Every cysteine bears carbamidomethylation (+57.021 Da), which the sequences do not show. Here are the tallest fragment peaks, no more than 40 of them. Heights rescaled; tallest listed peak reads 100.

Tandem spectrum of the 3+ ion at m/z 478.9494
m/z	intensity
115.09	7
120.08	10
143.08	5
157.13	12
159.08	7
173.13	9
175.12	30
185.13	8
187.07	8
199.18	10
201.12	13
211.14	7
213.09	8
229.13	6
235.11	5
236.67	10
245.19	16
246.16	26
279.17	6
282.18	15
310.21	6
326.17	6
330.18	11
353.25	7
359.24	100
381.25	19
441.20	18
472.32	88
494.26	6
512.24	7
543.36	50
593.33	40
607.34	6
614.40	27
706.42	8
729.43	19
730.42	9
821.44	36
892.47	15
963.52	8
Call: VPLAPDIDAAIIAR [firm, 98%]
Theoretical neutral mass: 1433.8242 Da
Error: +1.5 ppm
Bonds covered: 10 of 13
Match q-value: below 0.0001
Protein match: ATP-dependent zinc metalloprotease FtsH (ftsH, Q8X9L0)
Location: 338-351
Protein's organism: Escherichia coli
Order taken from the database: V1-L3, P5-D6
What each peak is: AA-CO internal (115.09), AA internal (143.08), LA-CO internal (157.13), DA-CO internal (159.08), y1 (175.12), LA internal (185.13), DA internal (187.07), PL internal (211.14), PD internal (213.09), y2-NH3 (229.13), y4++ (236.67), y2 (246.16), PLA internal (282.18), b3 (310.21), PDI internal (326.17), a4 (353.25), y3 (359.24), b4 (381.25), PDID internal (441.20), y4 (472.32), PLAPD internal (494.26), PDIDA internal (512.24), y5 (543.36), b6 (593.33), y6 (614.40), b7 (706.42), y7 (729.43), b8 (821.44), b9 (892.47), b10 (963.52)

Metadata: The sample comes from Escherichia coli. Benchmark for protein-based stable isotope probing (Protein-SIP) algorithms. Escherichia coli was grown to near-complete labeling on M9 glucose in which 1% or 10% of the glucose was single-carbon (13C2) or fully labeled (13C1-6) 13C glucose, in triplicate cultures. Labeled cells were then mixed with unlabeled cells at fixed ratios (50% to 99% unlabeled) to test quantification of partial labeling. Experimental condition: strain: K-12; material: cell pellet; medium: M9 minimal medium with glucose. Enzyme used for proteolysis: trypsin. Setup: Q Exactive Plus, HCD.